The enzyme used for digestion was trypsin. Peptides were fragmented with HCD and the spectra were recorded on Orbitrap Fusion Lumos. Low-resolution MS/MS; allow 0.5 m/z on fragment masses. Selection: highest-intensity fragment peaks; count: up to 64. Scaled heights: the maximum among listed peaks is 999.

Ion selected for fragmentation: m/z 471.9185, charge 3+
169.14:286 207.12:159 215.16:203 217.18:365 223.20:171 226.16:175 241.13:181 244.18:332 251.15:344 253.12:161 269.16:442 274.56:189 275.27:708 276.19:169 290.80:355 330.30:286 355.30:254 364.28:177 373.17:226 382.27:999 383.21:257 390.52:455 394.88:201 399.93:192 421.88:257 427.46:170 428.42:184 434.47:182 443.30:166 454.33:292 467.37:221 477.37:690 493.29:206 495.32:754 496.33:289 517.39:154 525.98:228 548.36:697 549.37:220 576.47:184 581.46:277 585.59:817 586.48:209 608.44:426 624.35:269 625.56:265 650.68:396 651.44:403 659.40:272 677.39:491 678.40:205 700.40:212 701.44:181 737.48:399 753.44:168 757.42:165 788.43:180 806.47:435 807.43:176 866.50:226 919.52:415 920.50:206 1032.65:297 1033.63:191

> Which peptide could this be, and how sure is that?
#1 IMHLIEEASDKK, secure, 99%

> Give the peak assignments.
y2 275.27, y4 477.37, y5 548.36, y6 677.39, y7 806.47, y8 919.52, y9 1032.65, y10^2 585.59, y11^2 650.68, b3 382.27, b4 495.32, b5 608.44, b6 737.48, b7 866.50, y6-18 659.40, y7-18 788.43, y7-18^2 394.88, b3-18 364.28, a2 217.18, a4 467.37, b3 isotope 383.21, b4 isotope 496.33, y5 isotope 549.37, y6 isotope 678.40, y7 isotope 807.43, y8 isotope 920.50, y9 isotope 1033.63